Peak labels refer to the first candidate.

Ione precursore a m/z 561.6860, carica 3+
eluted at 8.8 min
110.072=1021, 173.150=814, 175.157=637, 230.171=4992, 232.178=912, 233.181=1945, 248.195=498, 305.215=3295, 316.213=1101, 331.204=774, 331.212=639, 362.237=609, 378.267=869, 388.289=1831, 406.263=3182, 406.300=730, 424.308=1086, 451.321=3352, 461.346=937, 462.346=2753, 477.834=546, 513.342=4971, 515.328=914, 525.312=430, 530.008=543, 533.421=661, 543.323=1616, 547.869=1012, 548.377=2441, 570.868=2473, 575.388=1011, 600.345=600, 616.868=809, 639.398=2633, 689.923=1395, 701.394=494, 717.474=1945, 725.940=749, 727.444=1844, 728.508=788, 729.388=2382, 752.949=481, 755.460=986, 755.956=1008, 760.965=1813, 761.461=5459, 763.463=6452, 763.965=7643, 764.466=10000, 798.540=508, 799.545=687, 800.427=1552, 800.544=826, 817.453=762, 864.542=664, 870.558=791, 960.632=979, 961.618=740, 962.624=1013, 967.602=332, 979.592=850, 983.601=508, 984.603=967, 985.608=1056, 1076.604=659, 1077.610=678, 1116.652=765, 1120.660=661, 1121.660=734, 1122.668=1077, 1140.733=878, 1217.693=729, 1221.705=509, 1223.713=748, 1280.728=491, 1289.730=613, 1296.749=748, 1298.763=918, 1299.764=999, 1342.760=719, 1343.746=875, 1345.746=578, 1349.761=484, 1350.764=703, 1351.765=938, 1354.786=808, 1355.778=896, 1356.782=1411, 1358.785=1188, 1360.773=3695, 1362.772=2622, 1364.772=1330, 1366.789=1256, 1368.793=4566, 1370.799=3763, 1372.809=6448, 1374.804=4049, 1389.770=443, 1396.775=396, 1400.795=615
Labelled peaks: y1 = 451.321; y3^2 = 477.834; y5 = 1140.733; y5^2 = 570.868; y6^2 = 639.398; b1 = 406.263; b2 = 543.323; b3 = 600.345; b4 = 729.388; b5 = 800.427; b6^2 = 616.868; b2-H2O = 525.312; a1 = 378.267; a2 = 515.328; a4 = 701.394; immonium H = 110.072; cleaved tag = 305.215
Best candidate: (tmtpro)-THGEAK(tmtpro)K(tmtpro), highly likely
Mods: a TMTpro tag on the N-terminus, a TMTpro tag on K6 and a TMTpro tag on K7; Calculated mass: 1682.0297 Da; Bond coverage: 6 of 6; Organism: Mus musculus; Measured neutral mass: 1682.036 Da; Stretches of unproven order: none

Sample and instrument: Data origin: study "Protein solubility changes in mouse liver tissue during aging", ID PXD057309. The sample is from Mus musculus. The study examines how protein solubility changes in mouse liver with age, profiling soluble and insoluble (insolubilome) protein fractions. Liver tissue fractions from mice of different ages were TMT 18-plex labelled, pooled and fractionated, so each run holds all conditions. Conditions of this sample: run type: fraction series; material: liver; fraction: 48. Protease for the digest: trypsin. For these measurements the instrument was Orbitrap Exploris 480 and fragmentation was done by HCD.